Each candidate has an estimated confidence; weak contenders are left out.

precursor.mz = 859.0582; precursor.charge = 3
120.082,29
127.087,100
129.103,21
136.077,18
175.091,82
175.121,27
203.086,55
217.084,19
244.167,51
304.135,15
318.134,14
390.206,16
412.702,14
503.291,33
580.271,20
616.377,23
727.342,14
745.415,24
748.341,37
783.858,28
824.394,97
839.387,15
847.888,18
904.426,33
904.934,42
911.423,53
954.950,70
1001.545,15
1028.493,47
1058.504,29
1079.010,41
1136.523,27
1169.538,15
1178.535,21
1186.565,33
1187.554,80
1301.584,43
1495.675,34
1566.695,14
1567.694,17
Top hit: AMTDTFTLQAH(cam)DQFSPFSSSSGR
Assignment confidence: strong
PTMs: carbamidomethylation on H11
Formula: C110H163N31O39S
Error: +3.2 ppm
Matched intensity: 72%
Cleavages seen: 17 of 22
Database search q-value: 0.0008
Protein: Methylcrotonoyl-CoA carboxylase subunit alpha, mitochondrial (MCCC1, Q96RQ3)
Protein positions: 521-543
Neutral mass: 2574.153 Da
Order not fixed by the main ion series: A1-M2, S18-G22
Fragment annotation: {"immonium F": 120.082, "a2": 175.091, "y1": 175.121, "b2": 203.086, "internal TD": 217.084, "b3": 304.135, "internal TDT": 318.134, "y8++": 412.702, "y6": 580.271, "y7": 727.342, "y13++": 748.341, "y14++": 783.858, "y8": 824.394, "y15-NH3++": 839.387, "y15++": 847.888, "y16++": 904.426, "y16++ isotope": 904.934, "y9": 911.423, "y17++": 954.950, "y18++": 1028.493, "y10": 1058.504, "y19++": 1079.010, "y20++": 1136.523, "y11-NH3": 1169.538, "y21-NH3++": 1178.535, "y11": 1186.565, "y12": 1301.584, "y13": 1495.675, "y14": 1566.695, "y14 isotope": 1567.694}

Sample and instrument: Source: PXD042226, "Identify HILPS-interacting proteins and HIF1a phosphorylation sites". Biological source: Homo sapiens. Experimental condition: material: RNA pull-down eluate; treatment: bait: biotinylated sense HILPS RNA. Digestion of the proteins employed trypsin. For these measurements the instrument was Q Exactive and fragmentation was done by HCD.